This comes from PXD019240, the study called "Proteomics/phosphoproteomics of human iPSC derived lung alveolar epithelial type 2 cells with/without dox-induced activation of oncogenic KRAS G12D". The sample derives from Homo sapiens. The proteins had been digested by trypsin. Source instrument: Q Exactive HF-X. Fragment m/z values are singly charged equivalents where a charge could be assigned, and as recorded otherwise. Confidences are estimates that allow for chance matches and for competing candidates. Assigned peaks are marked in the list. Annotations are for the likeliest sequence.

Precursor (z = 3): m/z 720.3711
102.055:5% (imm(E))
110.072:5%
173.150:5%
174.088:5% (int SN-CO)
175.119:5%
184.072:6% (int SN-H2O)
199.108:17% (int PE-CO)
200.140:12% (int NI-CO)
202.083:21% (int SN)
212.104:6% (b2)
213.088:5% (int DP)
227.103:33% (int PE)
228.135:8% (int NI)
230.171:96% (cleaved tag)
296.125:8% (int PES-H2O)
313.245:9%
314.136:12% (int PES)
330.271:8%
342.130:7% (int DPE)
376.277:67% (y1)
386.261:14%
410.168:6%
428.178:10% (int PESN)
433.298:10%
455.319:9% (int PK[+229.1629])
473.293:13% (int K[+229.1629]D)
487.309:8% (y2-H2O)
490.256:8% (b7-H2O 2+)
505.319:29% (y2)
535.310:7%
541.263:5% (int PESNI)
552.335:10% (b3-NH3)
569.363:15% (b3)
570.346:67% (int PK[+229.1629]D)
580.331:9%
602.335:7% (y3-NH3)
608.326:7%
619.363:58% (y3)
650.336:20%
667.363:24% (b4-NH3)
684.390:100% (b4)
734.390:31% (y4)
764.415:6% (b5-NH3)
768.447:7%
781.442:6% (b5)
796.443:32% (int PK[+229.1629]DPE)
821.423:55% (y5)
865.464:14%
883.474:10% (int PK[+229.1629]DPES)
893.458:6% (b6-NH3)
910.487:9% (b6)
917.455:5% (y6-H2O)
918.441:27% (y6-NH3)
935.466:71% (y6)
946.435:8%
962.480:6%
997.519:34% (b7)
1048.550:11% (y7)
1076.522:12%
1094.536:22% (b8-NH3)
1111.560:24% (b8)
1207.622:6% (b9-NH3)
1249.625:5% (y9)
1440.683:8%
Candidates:
- NPK[+229.1629]DPESNINSDNEK[+229.1629] (prob. 0.99)
Modifications: a TMT 6/10/11-plex tag on K3 and a TMT 6/10/11-plex tag on K15; Chemical formula: C84[13C]8H149N23[15N]2O34; Theoretical neutral mass: 2158.0908 Da; Error: +0.3 ppm; Explained intensity: 87%; Backbone bonds with an ion: 13 of 14; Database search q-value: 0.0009; Protein match: ATP-dependent DNA/RNA helicase DHX36 (DHX36, Q9H2U1); Order taken from the database: N1-P2